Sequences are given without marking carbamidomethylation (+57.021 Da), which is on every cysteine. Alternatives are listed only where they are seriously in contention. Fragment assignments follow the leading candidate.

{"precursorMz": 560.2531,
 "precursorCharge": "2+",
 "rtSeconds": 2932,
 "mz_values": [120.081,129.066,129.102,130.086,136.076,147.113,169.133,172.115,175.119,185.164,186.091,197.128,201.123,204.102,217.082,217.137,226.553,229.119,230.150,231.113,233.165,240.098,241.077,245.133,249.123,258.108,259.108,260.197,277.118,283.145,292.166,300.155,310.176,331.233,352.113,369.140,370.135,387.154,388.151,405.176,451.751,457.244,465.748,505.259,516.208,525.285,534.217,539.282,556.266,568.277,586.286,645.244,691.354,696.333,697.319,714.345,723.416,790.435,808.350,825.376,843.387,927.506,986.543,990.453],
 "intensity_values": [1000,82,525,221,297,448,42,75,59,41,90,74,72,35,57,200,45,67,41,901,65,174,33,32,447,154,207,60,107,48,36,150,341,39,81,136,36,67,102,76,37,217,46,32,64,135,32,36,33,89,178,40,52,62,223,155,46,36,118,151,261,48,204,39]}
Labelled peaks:
147.113	y1 +K
310.176	y2 +Y
457.244	y3 +F
586.286	y4 +E
714.345	y5 +Q
843.387	y6 +E
990.453	y7 +F
277.118	b2 +EF
534.217	b4 +EQ
129.102	y1-18
130.086	y1-17
292.166	y2-18
568.277	y4-18
696.333	y5-18
697.319	y5-17
825.376	y6-18
259.108	b2-18
388.151	b3-18
516.208	b4-18
645.244	b5-18
249.123	a2
240.098	int. EQ-18
258.108	int. EQ
369.140	int. EQE-18
387.154	int. EQE
405.176	int. FEQ
120.081	F immonium
136.076	Y immonium
First choice: EFEQEFYK [near certain]
Elemental formula: C53H70N10O17; Error: -0.4 ppm; Matched intensity: 64%; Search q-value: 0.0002; Protein: Flagellar M-ring protein (Ferpe_1048, H9UCB2); Protein positions: 420-427; Organism: Fervidobacterium pennivorans

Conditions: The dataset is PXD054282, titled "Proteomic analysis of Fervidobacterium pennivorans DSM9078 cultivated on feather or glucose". In terms of species, the sample is from Fervidobacterium pennivorans DSM 9078. Recorded for this sample: strain: DSM 9078; genome: CP003260. Proteins were proteolysed with trypsin. Spectra were acquired on Orbitrap Exploris 480.